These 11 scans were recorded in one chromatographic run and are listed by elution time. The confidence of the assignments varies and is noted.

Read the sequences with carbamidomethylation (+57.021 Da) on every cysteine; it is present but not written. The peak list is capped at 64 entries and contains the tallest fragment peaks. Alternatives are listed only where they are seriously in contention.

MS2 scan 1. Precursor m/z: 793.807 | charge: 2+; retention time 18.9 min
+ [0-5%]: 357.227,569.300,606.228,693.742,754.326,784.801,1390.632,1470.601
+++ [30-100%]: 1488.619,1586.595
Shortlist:
1) SIRPDNMS[Phospho]EY[Phospho]SK: low, 50%
2) SIRPDNMS[Phospho]EYS[Phospho]K: very low, 20%
3) SIRPDNMSEY[Phospho]S[Phospho]K: very low, 15%
These differ only in where the modification sits.
Interpreted peaks (top candidate): 606.228 [y4], 693.742 [y10²⁺], 357.227 [b3], 569.300 [b5], 784.801 [precursor-H2O²⁺], 1586.595 [precursor]

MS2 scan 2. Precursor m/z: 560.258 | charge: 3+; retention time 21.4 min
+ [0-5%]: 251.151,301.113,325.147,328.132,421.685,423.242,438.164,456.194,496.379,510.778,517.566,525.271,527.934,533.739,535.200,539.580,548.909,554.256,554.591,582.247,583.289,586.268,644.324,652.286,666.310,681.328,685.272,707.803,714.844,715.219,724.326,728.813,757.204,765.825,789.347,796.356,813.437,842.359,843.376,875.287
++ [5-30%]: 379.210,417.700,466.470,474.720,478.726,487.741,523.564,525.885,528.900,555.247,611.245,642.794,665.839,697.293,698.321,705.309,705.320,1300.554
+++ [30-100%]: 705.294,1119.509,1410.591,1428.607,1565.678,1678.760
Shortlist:
1) IHQESELHSY[Phospho]LSR: very high, 99%
Interpreted peaks: 705.294 [y5], 842.359 [y6], 421.685 [y6²⁺], 586.268 [y9²⁺], 1300.554 [y10], 1428.607 [y11], 1565.678 [y12], 251.151 [b2], 379.210 [b3], 724.326 [b6], 487.741 [b8²⁺], 533.739 [y8-H2O²⁺], 1410.591 [y11-H2O], 478.726 [b8-H2O²⁺], 554.256 [precursor-H2O³⁺], 554.591 [precursor-NH3³⁺], 1678.760 [precursor]

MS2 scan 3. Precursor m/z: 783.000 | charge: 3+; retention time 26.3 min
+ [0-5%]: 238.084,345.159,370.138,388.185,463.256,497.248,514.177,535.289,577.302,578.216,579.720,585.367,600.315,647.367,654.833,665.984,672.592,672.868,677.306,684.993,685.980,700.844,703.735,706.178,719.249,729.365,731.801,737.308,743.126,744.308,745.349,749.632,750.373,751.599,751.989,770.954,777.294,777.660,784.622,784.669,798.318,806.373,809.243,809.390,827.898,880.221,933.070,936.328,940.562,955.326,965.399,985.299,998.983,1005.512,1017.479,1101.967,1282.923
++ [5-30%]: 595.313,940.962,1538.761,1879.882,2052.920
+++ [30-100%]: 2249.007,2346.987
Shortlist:
1) S[Phospho]QGDPEDPHDEHYLLATQSK: high, 90%
Interpreted peaks: 463.256 [y4], 647.367 [y6], 595.313 [y10²⁺], 1538.761 [y13], 1879.882 [y16], 809.243 [b7], 1017.479 [y18-H2O²⁺], 370.138 [b4-H3PO4], 703.735 [b12-H2O²⁺], 2346.987 [precursor]

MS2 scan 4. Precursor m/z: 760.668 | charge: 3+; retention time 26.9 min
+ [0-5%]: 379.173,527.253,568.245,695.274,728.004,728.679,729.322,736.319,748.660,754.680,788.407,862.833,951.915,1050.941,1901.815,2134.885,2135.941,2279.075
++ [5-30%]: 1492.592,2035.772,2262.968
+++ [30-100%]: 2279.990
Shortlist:
1) GSPHPGVGVPTY[Phospho]Y[Phospho]NHPEALK: low, 50%
2) something unlisted: low, 50%
Interpreted peaks: 1492.592 [y11], 1901.815 [y16], 2135.941 [y18], 379.173 [b4], 788.407 [b9], 728.004 [precursor-H3PO4³⁺], 2279.990 [precursor]

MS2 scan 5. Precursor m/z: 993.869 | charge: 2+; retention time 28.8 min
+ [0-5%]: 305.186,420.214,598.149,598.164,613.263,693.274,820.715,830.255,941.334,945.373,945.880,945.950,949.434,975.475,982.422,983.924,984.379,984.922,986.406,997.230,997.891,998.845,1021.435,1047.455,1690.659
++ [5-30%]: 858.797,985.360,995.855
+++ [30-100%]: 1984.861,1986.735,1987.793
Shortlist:
1) HCGY[Phospho]TQLS[Phospho]PFSEDSAK: moderate, 75%
2) HCGY[Phospho]TQLSPFS[Phospho]EDSAK: very low, 10%
3) something unlisted: very low, 15%
These differ only in where the modification sits.
Interpreted peaks (top candidate): 305.186 [y3], 420.214 [y4], 598.149 [b4], 949.434 [y9-H3PO4], 985.360 [precursor-NH3²⁺], 1986.735 [precursor]

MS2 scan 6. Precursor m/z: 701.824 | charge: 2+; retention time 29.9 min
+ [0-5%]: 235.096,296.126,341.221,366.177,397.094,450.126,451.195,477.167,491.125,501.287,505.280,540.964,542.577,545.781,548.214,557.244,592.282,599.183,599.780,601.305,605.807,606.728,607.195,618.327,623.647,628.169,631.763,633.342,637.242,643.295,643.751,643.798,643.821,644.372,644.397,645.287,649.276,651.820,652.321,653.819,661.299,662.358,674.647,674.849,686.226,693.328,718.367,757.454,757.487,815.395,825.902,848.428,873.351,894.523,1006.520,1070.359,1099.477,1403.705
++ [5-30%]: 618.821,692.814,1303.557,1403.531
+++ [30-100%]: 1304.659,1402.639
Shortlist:
1) S[Phospho]PEDHIGAVLER: high, 90%
Interpreted peaks: 644.372 [y6], 757.454 [y7], 894.523 [y8], 505.280 [y9²⁺], 618.327 [y11²⁺], 1099.477 [b10], 296.126 [b3-H3PO4], 491.125 [b4-H2O], 548.214 [b5-H3PO4], 628.169 [b5-H2O], 661.299 [b6-H3PO4], 692.814 [precursor-H2O²⁺], 1402.639 [precursor]

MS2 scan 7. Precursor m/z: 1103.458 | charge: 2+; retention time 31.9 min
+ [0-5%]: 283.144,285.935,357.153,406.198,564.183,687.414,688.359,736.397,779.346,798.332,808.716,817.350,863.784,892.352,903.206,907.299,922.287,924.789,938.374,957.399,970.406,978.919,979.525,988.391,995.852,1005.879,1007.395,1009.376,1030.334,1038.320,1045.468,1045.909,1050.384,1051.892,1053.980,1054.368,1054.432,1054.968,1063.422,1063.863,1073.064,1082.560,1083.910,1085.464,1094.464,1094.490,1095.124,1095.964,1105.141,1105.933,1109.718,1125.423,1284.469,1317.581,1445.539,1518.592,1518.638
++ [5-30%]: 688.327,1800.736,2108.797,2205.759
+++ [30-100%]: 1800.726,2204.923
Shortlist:
1) EYIPGQPPLSQS[Phospho]SDSS[Phospho]PTR: very low, 15%
2) EYIPGQPPLSQSS[Phospho]DSS[Phospho]PTR: very low, 10%
3) EYIPGQPPLSQSSDS[Phospho]S[Phospho]PTR: very low, 10%
4) EYIPGQPPLSQSSDSS[Phospho]PT[Phospho]R: very low, 5%
5) something unlisted: low, 60%
These differ only in where the modification sits.
Interpreted peaks (top candidate): 1518.592 [y13], 1800.726 [y16], 957.399 [y17²⁺], 406.198 [b3], 688.327 [b6], 1082.560 [b10], 892.352 [y16-NH3²⁺], 1094.464 [precursor-H2O²⁺]

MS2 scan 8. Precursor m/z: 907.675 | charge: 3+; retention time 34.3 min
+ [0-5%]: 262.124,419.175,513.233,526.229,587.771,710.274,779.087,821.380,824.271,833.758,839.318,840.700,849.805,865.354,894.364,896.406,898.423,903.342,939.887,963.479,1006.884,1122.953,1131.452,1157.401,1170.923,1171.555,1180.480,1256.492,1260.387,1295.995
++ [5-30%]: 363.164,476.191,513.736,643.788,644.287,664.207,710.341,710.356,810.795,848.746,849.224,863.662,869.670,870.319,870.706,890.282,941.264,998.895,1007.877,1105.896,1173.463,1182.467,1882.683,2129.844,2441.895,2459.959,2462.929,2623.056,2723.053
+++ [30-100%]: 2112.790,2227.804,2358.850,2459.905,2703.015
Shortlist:
1) NFTMDTESS[Phospho]VY[Phospho]NFEGEDYREK: moderate, 65%
2) NFTMDTES[Phospho]SVY[Phospho]NFEGEDYREK: very low, 30%
3) NFTMDTES[Phospho]S[Phospho]VYNFEGEDYREK: very low, 5%
These differ only in where the modification sits.
Interpreted peaks (top candidate): 710.341 [y5], 896.406 [y7], 513.233 [y8²⁺], 643.788 [y10²⁺], 1882.683 [y14], 2112.790 [y16], 2227.804 [y17], 2358.850 [y18], 2459.905 [y19], 363.164 [b3], 710.274 [b6], 839.318 [b7], 821.380 [y6-H2O], 2129.844 [y17-H3PO4], 1105.896 [y17-NH3²⁺], 1170.923 [y18-H2O²⁺], 2441.895 [y19-H2O], 476.191 [b4-H2O], 644.287 [y10²⁺ M+1]

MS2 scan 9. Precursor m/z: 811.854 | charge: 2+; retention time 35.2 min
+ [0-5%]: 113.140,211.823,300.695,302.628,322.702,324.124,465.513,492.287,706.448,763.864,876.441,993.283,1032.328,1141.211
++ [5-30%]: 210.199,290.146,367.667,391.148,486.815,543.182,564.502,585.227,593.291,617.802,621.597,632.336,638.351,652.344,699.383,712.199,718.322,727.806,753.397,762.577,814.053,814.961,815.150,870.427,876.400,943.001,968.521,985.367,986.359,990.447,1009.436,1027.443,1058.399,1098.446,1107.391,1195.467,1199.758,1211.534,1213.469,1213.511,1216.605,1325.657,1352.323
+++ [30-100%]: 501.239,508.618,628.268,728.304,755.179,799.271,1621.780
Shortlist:
1) APIQDIWY[Phospho]HEDR: very high, 99%
Interpreted peaks: 290.146 [y2], 799.271 [y5], 985.367 [y6], 1098.446 [y7], 1213.469 [y8], 727.806 [y10²⁺], 638.351 [b6], 1195.467 [y8-H2O]

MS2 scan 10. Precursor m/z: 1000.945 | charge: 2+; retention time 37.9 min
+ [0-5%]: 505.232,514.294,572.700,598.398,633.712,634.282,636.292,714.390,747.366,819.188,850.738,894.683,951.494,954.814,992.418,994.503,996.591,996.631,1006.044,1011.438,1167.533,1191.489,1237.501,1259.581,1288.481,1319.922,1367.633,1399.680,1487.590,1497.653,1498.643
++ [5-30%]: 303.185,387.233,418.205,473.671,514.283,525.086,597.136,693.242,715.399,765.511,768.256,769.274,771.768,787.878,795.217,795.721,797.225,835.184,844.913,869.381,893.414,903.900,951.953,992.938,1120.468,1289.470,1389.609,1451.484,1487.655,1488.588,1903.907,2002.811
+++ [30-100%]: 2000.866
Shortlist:
1) VDSLVSLS[Phospho]EEDLESDQR: moderate, 75%
2) VDSLVS[Phospho]LSEEDLESDQR: very low, 20%
These differ only in where the modification sits.
Interpreted peaks (top candidate): 418.205 [y3], 505.232 [y4], 634.282 [y5], 747.366 [y6], 1120.468 [y9], 1487.590 [y12], 514.283 [b5], 714.390 [b7], 1389.609 [y12-H3PO4], 844.913 [y15-H3PO4²⁺], 951.953 [precursor-H3PO4²⁺], 992.418 [precursor-NH3²⁺], 2000.866 [precursor]

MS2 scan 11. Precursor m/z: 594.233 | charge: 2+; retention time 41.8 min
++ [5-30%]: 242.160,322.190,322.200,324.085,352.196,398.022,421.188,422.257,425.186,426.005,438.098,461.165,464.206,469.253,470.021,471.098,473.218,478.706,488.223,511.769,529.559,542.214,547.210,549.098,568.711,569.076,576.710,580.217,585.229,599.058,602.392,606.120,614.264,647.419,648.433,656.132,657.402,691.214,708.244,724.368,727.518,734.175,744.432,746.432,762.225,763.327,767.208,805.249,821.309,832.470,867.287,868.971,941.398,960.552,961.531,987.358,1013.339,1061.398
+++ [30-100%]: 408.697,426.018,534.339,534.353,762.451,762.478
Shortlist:
1) SCDY[Phospho]LFFR: moderate, 70%
2) S[Phospho]CDYLFFR: very low, 20%
These differ only in where the modification sits.
Interpreted peaks (top candidate): 322.190 [y2], 469.253 [y3], 606.120 [b4], 1013.339 [b7], 542.214 [y7-NH3²⁺], 585.229 [precursor-H2O²⁺]

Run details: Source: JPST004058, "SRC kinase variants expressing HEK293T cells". The sample was taken from Homo sapiens. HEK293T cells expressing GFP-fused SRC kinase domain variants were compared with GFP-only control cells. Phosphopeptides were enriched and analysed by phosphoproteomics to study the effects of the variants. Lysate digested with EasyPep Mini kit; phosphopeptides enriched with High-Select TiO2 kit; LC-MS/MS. Sample details: strain: HEK293T; material: cell lysate; extract: TiO2 phosphopeptide enrichment. Digest: trypsin.